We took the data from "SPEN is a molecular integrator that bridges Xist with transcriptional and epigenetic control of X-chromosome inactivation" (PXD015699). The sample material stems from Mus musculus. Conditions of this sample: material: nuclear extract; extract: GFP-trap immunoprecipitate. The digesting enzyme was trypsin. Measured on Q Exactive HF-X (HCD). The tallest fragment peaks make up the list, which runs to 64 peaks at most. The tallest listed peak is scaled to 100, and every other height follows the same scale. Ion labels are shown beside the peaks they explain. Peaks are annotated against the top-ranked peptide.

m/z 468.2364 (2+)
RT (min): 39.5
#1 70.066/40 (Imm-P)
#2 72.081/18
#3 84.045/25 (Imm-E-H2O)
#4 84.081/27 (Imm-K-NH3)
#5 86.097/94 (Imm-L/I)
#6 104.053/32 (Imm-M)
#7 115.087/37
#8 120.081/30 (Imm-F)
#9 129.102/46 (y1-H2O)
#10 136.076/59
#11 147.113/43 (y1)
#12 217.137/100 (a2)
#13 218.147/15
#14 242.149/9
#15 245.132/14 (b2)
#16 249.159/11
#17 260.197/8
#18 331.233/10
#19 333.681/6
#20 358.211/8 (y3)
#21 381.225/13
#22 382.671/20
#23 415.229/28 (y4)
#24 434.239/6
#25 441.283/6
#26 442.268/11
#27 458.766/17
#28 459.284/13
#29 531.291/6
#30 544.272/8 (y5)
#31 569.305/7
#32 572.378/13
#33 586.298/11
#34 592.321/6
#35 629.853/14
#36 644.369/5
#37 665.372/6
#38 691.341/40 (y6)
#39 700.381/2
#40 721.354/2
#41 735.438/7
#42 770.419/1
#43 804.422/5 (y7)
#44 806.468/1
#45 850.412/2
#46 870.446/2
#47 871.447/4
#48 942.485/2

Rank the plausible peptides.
{"MIFEGPNK": "very high, 99%"}

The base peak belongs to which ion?
m/z 217.137 represents a2, namely the first 2 residues (MI), charge 1+, minus CO.

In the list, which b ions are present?
b2.